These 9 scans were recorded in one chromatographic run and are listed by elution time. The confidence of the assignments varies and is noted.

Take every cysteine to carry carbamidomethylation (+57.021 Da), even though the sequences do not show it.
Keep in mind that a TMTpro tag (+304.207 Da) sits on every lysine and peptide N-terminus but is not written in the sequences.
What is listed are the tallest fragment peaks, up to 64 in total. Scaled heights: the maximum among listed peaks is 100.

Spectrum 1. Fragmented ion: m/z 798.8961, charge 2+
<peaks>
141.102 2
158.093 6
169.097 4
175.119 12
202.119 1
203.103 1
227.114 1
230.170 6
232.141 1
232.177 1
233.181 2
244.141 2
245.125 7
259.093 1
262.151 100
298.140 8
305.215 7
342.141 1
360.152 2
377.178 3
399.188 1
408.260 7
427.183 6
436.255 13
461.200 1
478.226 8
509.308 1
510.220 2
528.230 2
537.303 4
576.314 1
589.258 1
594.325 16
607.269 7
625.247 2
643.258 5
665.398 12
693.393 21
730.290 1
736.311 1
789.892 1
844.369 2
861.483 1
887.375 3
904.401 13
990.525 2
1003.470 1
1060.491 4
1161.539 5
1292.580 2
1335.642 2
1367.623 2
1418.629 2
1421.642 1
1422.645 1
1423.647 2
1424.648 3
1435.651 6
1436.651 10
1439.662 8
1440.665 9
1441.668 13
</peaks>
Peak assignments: 175.119 (y1) | 262.151 (y2) | 377.178 (y3) | 478.226 (y4) | 607.269 (y5) | 736.311 (y6) | 904.401 (y8) | 1003.470 (y9) | 1060.491 (y10) | 1161.539 (y11) | 436.255 (b1) | 537.303 (b2) | 594.325 (b3) | 693.393 (b4) | 861.483 (b6) | 990.525 (b7) | 1335.642 (b10) | 158.093 (y1-17) | 244.141 (y2-18) | 245.125 (y2-17) | 360.152 (y3-17) | 461.200 (y4-17) | 589.258 (y5-18) | 887.375 (y8-17) | 576.314 (b3-18) | 408.260 (a1) | 509.308 (a2) | 665.398 (a4) | 789.892 (precursor-18^2) | 141.102 (internal PA-28) | 169.097 (internal PA) | 259.093 (internal EE) | 298.140 (internal PAE) | 427.183 (internal PAEE) | 528.230 (internal PAEET) | 643.258 (internal PAEETD) | 305.215 (whole tag)
Top hit: MTGVPAEETDSR
Reliability: confident, 99%
Other contenders: nothing close
Protein's organism: Rattus norvegicus

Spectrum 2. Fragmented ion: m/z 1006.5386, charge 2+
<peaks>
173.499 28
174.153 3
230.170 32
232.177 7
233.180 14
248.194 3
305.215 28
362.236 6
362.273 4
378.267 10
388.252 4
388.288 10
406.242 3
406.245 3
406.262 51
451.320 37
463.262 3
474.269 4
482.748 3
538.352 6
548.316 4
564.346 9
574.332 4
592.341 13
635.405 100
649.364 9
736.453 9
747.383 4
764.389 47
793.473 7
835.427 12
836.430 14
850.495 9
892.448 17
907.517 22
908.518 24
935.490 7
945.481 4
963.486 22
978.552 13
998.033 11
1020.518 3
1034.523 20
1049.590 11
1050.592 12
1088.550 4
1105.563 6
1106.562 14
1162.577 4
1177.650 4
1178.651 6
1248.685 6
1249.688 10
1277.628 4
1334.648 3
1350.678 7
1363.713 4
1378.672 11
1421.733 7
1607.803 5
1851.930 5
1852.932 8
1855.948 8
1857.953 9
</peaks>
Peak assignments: 451.320 (y1) | 538.352 (y2) | 635.405 (y3) | 736.453 (y4) | 793.473 (y5) | 850.495 (y6) | 907.517 (y7) | 978.552 (y8) | 1049.590 (y9) | 1177.650 (y11) | 1248.685 (y12) | 1363.713 (y13) | 406.262 (b1) | 592.341 (b2) | 649.364 (b3) | 764.389 (b4) | 835.427 (b5) | 892.448 (b6) | 963.486 (b7) | 1034.523 (b8) | 1105.563 (b9) | 1162.577 (b10) | 574.332 (b2-18) | 945.481 (b7-18) | 378.267 (a1) | 564.346 (a2) | 935.490 (a7) | 998.033 (precursor-17^2) | 305.215 (whole tag) | 908.518 (y7 M+1) | 1050.592 (y9 M+1)
Top hit: TWGDAGAAAGGGTPSK
Reliability: confident, 99%
Other contenders: nothing close
Protein's organism: Rattus norvegicus

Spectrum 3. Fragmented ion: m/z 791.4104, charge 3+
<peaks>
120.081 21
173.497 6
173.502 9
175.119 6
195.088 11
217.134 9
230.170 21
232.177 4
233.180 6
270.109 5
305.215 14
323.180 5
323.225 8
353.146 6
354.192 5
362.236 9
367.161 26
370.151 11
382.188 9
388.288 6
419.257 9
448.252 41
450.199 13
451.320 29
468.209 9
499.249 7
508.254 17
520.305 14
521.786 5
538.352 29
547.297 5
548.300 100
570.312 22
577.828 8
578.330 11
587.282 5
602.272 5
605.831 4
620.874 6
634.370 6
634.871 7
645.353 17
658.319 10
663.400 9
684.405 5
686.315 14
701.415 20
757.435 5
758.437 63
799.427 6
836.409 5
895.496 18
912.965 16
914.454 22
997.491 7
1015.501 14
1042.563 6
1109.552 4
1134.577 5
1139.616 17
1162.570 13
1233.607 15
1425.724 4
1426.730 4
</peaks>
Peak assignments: 451.320 (y1) | 538.352 (y2) | 701.415 (y3) | 758.437 (y4) | 895.496 (y5) | 448.252 (y5^2) | 1042.563 (y6) | 521.786 (y6^2) | 1139.616 (y7) | 570.312 (y7^2) | 605.831 (y8^2) | 912.965 (y14^2) | 362.236 (b1) | 419.257 (b2) | 548.300 (b3) | 645.353 (b4) | 799.427 (b6) | 914.454 (b7) | 1015.501 (b8) | 1162.570 (b9) | 1233.607 (b10) | 836.409 (b14^2) | 997.491 (b8-18) | 520.305 (a3) | 1134.577 (a9) | 195.088 (internal HG) | 270.109 (internal PGD) | 367.161 (internal PPGD) | 382.188 (internal PFH) | 468.209 (internal PPGDT) | 602.272 (internal PFHGY) | 120.081 (imm(F)) | 305.215 (whole tag)
Top hit: GGEPPGDTFAPFHGYSK
Reliability: confident, 99%
Other contenders: nothing close
Protein's organism: Rattus norvegicus

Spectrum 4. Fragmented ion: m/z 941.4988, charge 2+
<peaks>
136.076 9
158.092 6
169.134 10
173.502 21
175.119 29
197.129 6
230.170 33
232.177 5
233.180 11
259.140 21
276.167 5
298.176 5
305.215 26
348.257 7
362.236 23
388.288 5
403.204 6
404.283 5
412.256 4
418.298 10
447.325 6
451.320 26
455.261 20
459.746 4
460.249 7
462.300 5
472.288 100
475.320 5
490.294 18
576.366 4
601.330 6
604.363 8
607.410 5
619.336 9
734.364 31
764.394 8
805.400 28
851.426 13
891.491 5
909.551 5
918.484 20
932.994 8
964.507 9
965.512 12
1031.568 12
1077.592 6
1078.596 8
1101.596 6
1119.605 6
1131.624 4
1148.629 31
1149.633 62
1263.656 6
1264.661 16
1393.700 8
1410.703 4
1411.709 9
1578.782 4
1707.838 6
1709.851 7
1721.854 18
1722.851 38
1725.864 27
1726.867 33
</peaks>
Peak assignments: 175.119 (y1) | 276.167 (y2) | 472.288 (y4) | 601.330 (y5) | 764.394 (y6) | 851.426 (y7) | 964.507 (y8) | 1077.592 (y9) | 1148.629 (y10) | 1263.656 (y11) | 362.236 (b1) | 490.294 (b2) | 619.336 (b3) | 734.364 (b4) | 805.400 (b5) | 918.484 (b6) | 1031.568 (b7) | 1410.703 (b10) | 158.092 (y1-17) | 259.140 (y2-17) | 455.261 (y4-17) | 462.300 (a2) | 169.134 (internal PV-28) | 197.129 (internal PV) | 298.176 (internal PVT) | 136.076 (imm(Y)) | 305.215 (whole tag) | 1078.596 (y9 M+1)
Top hit: GQEDAILSYEPVTR
Reliability: confident, 99%
Other contenders: nothing close
Protein's organism: Rattus norvegicus

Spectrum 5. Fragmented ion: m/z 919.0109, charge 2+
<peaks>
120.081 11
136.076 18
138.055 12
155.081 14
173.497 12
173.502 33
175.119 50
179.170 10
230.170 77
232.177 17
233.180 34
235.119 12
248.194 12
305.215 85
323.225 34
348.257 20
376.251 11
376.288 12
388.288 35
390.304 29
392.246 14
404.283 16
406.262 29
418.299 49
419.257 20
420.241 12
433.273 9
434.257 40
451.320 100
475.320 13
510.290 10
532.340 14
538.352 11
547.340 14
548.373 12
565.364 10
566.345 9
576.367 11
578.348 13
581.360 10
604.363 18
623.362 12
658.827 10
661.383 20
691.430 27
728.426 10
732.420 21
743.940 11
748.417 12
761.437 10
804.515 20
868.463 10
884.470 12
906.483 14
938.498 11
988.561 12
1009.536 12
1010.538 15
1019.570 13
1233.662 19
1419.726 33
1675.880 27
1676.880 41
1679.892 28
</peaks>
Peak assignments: 175.119 (y1) | 988.561 (y9) | 1233.662 (y12) | 1419.726 (y14) | 418.299 (b1) | 475.320 (b2) | 604.363 (b3) | 661.383 (b4) | 748.417 (b5) | 906.483 (b7) | 1019.570 (b8) | 390.304 (a1) | 576.367 (a3) | 305.215 (whole tag)
Top hit: IGEGSTGIVCIATVR
Reliability: confident, 99%
Other contenders: nothing close
Protein's organism: Rattus norvegicus

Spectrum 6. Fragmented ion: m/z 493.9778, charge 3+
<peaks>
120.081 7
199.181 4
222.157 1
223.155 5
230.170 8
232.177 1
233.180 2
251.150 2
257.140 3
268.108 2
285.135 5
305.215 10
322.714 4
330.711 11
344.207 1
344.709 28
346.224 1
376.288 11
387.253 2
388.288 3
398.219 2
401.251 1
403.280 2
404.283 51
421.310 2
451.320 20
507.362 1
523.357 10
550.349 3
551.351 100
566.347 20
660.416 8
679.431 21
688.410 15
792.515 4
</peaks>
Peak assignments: 451.320 (y1) | 566.347 (y2) | 679.431 (y3) | 792.515 (y4) | 404.283 (b1) | 551.351 (b2) | 688.410 (b3) | 344.709 (b3^2) | 401.251 (b4^2) | 376.288 (a1) | 523.357 (a2) | 660.416 (a3) | 223.155 (internal HI-28) | 251.150 (internal HI) | 257.140 (internal FH-28) | 285.135 (internal FH) | 398.219 (internal FHI) | 120.081 (imm(F)) | 305.215 (whole tag)
Top hit: VFHILDK
Reliability: confident, 99%
Other contenders: nothing close
Protein's organism: Rattus norvegicus

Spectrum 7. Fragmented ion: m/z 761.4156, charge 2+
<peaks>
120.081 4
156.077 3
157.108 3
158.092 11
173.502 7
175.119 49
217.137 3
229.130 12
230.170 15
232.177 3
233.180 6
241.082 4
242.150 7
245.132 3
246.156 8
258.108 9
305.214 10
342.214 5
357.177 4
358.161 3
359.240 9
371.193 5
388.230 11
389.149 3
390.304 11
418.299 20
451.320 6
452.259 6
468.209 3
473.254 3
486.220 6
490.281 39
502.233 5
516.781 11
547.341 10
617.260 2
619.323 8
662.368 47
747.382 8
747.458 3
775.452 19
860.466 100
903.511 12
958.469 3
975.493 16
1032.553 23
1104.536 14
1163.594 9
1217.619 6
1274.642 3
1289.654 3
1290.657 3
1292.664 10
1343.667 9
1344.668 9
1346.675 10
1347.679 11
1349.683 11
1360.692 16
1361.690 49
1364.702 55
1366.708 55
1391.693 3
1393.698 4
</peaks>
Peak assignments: 175.119 (y1) | 246.156 (y2) | 359.240 (y3) | 490.281 (y4) | 619.323 (y5) | 747.382 (y6) | 860.466 (y7) | 975.493 (y8) | 1104.536 (y9) | 418.299 (b1) | 547.341 (b2) | 662.368 (b3) | 775.452 (b4) | 903.511 (b5) | 1032.553 (b6) | 1163.594 (b7) | 157.108 (y1-18) | 158.092 (y1-17) | 229.130 (y2-17) | 342.214 (y3-17) | 473.254 (y4-17) | 958.469 (y8-17) | 390.304 (a1) | 747.458 (a4) | 217.137 (internal ML-28) | 242.150 (internal LQ) | 245.132 (internal ML) | 258.108 (internal QE) | 357.177 (internal DLQ) | 358.161 (internal EDL) | 371.193 (internal LQE) | 389.149 (internal QEM) | 486.220 (internal EDLQ) | 502.233 (internal LQEM) | 305.214 (whole tag)
Top hit: LEDLQEMLAR
Reliability: confident, 99%
Other contenders: nothing close
Protein's organism: Rattus norvegicus

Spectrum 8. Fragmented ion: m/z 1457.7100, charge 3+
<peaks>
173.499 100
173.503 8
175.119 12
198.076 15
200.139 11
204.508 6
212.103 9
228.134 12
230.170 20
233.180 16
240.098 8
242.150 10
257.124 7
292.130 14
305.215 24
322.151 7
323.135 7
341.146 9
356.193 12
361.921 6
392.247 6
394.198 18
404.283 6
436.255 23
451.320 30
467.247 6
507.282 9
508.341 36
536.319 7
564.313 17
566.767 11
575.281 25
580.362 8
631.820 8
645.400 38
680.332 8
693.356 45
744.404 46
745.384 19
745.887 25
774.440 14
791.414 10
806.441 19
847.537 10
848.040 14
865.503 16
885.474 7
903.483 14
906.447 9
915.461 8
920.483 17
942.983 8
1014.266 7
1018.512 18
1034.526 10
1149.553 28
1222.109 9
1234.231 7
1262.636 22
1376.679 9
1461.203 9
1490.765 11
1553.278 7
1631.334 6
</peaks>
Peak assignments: 451.320 (y1) | 508.341 (y2) | 645.400 (y3) | 774.440 (y4) | 903.483 (y5) | 1018.512 (y6) | 436.255 (b1) | 564.313 (b2) | 693.356 (b3) | 806.441 (b4) | 920.483 (b5) | 1034.526 (b6) | 1149.553 (b7) | 1262.636 (b8) | 1376.679 (b9) | 885.474 (y5-18) | 536.319 (a2) | 356.193 (internal NLQ) | 305.215 (whole tag)
Top hit: MQELNNDINLQQTVIYQASQALNCCVDEEHGK
Reliability: fairly confident, 90%
Other contenders: nothing close

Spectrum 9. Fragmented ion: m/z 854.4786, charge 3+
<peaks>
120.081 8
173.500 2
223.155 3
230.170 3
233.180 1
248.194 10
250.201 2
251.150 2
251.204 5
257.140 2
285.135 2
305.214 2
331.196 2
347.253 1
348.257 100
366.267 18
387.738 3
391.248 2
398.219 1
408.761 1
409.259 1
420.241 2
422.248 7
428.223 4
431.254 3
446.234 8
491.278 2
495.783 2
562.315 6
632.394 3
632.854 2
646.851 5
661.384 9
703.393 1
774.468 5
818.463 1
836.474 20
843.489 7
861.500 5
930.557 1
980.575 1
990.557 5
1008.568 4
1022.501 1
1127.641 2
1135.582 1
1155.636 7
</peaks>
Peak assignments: 1022.501 (y8) | 1135.582 (y9) | 632.394 (b3) | 930.557 (b6) | 120.081 (imm(F)) | 305.214 (whole tag)
Top hit: VLDIANVLFHLEQVEHPQR
Reliability: tentative, 60%
Other contenders: nothing close

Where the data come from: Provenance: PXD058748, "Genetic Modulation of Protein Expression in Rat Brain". The biological material was derived from Rattus norvegicus. Protein digestion was performed with trypsin. Fragmentation: HCD; instrument: Orbitrap Fusion.